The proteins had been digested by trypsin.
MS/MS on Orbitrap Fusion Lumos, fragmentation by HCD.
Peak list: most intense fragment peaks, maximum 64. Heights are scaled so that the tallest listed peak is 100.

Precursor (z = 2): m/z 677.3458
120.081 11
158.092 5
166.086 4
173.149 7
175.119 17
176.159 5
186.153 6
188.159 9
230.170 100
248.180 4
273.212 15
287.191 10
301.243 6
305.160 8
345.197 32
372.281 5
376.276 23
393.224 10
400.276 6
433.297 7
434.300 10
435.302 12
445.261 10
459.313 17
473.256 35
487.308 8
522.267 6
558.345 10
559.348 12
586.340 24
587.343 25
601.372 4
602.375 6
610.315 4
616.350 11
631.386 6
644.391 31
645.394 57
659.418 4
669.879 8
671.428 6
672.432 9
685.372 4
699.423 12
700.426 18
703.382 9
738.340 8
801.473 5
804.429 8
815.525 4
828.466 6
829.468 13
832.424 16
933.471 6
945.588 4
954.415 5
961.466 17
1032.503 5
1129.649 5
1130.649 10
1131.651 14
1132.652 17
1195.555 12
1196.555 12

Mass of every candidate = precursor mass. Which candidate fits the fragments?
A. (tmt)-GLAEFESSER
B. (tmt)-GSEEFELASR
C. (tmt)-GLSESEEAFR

Answer: C
The counts of b and y ions that match are 4 for A, 2 for B and 13 for C.

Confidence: 99%
Peak annotations: 230.170 (intact tag); 175.119 (y1+); 459.313 (a3+); 961.466 (b7+); 832.424 (b6+); 616.350 (b4+); 120.081 (imm. F); 393.224 (y3+); 287.191 (b1+); 703.382 (b5+); 305.160 (y2-NH3+); 738.340 (y6+); 804.429 (a6+); 487.308 (b3+); 522.267 (y4+); 400.276 (b2+); 933.471 (a7+); 158.092 (y1-NH3+); 372.281 (a2+); 954.415 (y8+); 1032.503 (b8+); 685.372 (b5-H2O+)